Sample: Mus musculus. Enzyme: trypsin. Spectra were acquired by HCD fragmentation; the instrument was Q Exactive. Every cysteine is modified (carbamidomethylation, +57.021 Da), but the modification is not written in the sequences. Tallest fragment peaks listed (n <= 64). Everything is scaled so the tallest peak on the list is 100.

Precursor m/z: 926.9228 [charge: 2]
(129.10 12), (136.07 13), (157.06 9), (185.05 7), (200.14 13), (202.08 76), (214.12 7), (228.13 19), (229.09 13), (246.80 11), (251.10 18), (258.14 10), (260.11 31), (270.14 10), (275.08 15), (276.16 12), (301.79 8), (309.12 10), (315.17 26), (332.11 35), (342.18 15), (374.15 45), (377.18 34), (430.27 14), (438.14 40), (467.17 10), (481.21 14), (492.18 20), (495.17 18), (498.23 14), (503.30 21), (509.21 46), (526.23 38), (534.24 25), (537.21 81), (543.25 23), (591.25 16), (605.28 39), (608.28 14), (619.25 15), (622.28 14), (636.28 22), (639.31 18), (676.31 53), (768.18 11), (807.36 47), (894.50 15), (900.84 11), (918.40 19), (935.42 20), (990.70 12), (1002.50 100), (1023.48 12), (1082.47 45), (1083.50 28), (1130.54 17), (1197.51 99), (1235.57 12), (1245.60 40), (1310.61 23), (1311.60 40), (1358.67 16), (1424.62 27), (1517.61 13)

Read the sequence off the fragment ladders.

At charge 2+, a precursor m/z of 926.9228 gives a neutral mass of 1851.831 Da.

y ions in order from the C-terminus, measured from water plus a proton (19.018):
y2 276.16: +257.14 = maybe E + K, or R + T; order not shown
y4 534.24: +258.08 = a mass that would fit E + E
y5 605.28: +71.04 = A
y6 676.31: +71.03 = A
y7 807.36: +131.05 = M
y8 935.42: +128.06 = Q
y9 1082.47: +147.05 = F
y10 1197.51: +115.04 = D
y11 1310.61: +113.10 = L/I
Step from the final y ion to the whole peptide (MH+): 542.23 = unidentified residues

b ions: N-terminus first, starting mass one proton (1.007):
b2 202.08: +201.07 = maybe N + S; order not shown
b3 315.17: +113.09 = L/I
b5 543.25: +228.08 = maybe M + P, or N + N; order not shown

Partial sequence: (201.07 Da)L(228.08 Da)LDFQMAA(258.08 Da)(257.14 Da). Each L may be isoleucine.

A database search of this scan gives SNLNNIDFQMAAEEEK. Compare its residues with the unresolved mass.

201.07 Da is SN, whose residues add up to 201.075.
228.08 Da is NN, whose residues add up to 228.086.
258.08 Da is EE, whose residues add up to 258.085.
257.14 Da is EK, whose residues add up to 257.138.
Its calculated mass is 1851.831 Da, and the precursor gives 1851.831.

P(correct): 99%
What each peak is: y2 at 276.16 | y4 at 534.24 | y5 at 605.28 | y6 at 676.31 | y7 at 807.36 | y8 at 935.42 | y9 at 1082.47 | y10 at 1197.51 | y11 at 1310.61 | y12 at 1424.62 | b2 at 202.08 | b3 at 315.17 | b5 at 543.25 | y1-H2O at 129.10 | y2-H2O at 258.14 | b2-NH3 at 185.05 | b5-NH3 at 526.23 | b6-NH3 at 639.31 | precursor-NH3^2+ at 918.40 | internal-NLN at 342.18
Apparently also in the isolation window: TDDYLDQPCLETINR [z=2] - b3 at 332.11 | b4 at 495.17 | y4 at 503.30 | y8 at 1002.50 | y10 at 1245.60 | y11 at 1358.67